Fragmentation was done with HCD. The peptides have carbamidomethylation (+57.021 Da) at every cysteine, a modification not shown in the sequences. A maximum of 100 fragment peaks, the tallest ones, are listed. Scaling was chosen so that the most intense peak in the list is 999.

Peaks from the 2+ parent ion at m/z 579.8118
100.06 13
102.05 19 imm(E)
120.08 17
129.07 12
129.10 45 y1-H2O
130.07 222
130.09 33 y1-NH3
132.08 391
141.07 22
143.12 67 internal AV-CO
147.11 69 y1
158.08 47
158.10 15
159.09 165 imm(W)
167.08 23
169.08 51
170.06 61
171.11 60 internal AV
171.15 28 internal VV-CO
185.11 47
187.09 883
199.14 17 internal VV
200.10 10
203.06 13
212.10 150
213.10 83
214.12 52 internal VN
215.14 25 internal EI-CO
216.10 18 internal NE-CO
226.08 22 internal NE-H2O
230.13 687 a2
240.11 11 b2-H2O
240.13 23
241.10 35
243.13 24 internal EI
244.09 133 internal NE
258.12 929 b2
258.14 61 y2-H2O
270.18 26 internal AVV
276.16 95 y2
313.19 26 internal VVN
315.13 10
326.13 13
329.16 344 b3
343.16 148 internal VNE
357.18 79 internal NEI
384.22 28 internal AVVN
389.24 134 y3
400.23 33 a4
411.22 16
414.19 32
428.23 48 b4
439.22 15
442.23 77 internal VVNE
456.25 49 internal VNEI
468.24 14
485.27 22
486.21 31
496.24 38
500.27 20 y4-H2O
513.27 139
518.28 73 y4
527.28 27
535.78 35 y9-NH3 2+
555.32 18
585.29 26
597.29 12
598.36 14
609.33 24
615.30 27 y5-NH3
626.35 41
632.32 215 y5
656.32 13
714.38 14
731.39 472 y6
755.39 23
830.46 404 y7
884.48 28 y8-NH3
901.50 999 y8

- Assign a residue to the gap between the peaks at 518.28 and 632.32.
  The separation is 114.04, consistent with asparagine (N) at residue mass 114.04.

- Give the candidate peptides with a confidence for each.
  - AWAVVNEIEK - 0.99

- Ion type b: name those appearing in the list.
  b2, b3 and b4.